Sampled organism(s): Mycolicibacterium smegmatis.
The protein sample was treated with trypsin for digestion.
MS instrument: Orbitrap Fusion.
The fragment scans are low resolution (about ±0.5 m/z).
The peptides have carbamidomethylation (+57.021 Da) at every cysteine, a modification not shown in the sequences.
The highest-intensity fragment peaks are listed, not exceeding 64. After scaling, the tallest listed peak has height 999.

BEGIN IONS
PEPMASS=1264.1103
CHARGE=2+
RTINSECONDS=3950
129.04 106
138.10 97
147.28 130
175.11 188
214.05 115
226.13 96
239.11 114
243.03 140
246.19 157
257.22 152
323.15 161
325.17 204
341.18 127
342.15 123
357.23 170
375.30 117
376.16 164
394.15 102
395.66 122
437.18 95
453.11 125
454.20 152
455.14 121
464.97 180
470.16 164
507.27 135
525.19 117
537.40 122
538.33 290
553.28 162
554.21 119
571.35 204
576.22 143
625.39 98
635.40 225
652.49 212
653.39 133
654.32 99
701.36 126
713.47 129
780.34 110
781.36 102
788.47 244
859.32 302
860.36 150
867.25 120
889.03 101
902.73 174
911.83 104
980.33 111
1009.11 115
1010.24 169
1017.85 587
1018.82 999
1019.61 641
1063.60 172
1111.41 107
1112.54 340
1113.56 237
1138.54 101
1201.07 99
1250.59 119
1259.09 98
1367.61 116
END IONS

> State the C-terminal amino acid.
K (lysine).

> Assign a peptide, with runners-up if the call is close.
VNQQTVQLNADGM(ox)PGVASYYEVK
Chance of being right: 0.99

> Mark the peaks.
1112.54 [y10], 859.32 [y7], 538.33 [y4], 788.47 [y6], 1113.56 [y10 M+1], 652.49 [b6-H2O], 571.35 [b5], 325.17 [b3-NH3], 357.23 [y3-H2O], 470.16 [b4], 553.28 [b5-H2O], 246.19 [y2], 860.36 [y7 M+1], 147.28 [y1], 701.36 [y5], 453.11 [b4-NH3], 1250.59 [b12-H2O], 375.30 [y3], 214.05 [b2], 780.34 [b7-H2O], 129.04 [y1-H2O]

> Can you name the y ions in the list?
y1, y2, y3, y4, y5, y6, y7 and y10.

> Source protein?
Alanine and proline-rich secreted protein Apa (MSMEG_3618, A0QYD3), residues 219 to 241.

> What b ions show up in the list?
b2, b4 and b5.